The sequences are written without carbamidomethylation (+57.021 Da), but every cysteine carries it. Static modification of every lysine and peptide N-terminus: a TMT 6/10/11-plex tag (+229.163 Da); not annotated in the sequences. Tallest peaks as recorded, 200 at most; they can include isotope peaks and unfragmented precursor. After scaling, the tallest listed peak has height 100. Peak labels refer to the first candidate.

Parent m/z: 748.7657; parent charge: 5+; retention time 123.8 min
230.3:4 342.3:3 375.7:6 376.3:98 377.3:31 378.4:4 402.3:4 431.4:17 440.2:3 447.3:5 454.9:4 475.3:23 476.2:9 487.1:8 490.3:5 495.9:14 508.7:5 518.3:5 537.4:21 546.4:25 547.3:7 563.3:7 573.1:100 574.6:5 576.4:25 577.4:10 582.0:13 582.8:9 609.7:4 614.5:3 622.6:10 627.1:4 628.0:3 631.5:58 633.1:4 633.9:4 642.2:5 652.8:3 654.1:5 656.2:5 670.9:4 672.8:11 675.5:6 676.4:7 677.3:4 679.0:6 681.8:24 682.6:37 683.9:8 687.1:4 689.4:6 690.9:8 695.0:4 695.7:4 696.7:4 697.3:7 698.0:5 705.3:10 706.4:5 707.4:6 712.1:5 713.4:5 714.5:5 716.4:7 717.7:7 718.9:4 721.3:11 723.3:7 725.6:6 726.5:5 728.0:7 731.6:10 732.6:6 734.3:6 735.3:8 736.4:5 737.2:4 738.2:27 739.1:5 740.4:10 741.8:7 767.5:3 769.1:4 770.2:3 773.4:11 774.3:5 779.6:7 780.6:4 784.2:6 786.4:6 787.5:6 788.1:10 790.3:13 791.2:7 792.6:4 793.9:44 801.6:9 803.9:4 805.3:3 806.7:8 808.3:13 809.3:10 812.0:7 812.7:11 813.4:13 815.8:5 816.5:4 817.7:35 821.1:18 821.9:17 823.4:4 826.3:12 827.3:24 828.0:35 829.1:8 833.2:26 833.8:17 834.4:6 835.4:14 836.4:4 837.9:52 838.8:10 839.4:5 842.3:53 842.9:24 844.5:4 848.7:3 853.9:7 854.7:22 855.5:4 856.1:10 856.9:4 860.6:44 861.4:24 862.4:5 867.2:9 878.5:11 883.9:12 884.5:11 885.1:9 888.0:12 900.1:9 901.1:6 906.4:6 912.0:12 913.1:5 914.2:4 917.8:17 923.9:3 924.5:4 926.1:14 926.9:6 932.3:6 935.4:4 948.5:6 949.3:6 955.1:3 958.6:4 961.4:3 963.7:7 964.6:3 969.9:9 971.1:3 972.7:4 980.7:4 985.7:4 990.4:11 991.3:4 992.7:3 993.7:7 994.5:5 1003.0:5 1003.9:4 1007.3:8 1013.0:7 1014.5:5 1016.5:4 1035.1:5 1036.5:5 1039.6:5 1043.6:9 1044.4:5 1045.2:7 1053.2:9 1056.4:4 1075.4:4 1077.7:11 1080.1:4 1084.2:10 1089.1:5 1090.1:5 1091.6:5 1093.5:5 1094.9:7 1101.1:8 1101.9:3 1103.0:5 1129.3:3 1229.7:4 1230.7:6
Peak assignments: 376.3 = y1, 377.3 = y1 isotope, 402.3 = b2, 475.3 = y2, 476.2 = y2 isotope, 546.4 = b4 or b9 2+, 576.4 = y3, 577.4 = y3 isotope, 631.5 = b11 2+, 705.3 = y4, 706.4 = y4 isotope, 790.3 = b6, 791.2 = b6 isotope, 826.3 = b14 2+, 827.3 = y16 3+, 834.4 = y5, 861.4 = b7, 862.4 = b7 isotope, 900.1 = b15 2+, 990.4 = b8, 991.3 = b8 isotope
Ranked matches:
1. TASGEDAETAVTCEFDYKEDDIEETVK (prob. 99%)
Chemical formula: C151[13C]12H254N33[15N]3O61S | Theoretical neutral mass: 3738.7914 Da | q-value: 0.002 | From protein: Alpha/beta-glucosidase agdc (PAPYR_7797, A0ABQ8UG69) | Residues: 273-299 | Precursor neutral mass: 3738.792 Da | Residues the ladder does not order: T1-A2, S3-D6, T9-V11, T12-E14, D16-I22

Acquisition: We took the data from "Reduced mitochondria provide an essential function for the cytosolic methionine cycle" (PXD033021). Sample origin: Paratrimastix pyriformis. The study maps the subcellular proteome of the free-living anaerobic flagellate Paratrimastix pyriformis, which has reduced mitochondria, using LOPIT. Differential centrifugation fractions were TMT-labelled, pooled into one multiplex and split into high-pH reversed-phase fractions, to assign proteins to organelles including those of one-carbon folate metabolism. Experimental condition: material: cells; tmt channels: differential centrifugation subcellular fractions (LOPIT). The digesting enzyme was trypsin. The spectra come from Orbitrap Fusion, and fragmentation was by CID. Low-resolution MS/MS; allow 0.5 m/z on fragment masses.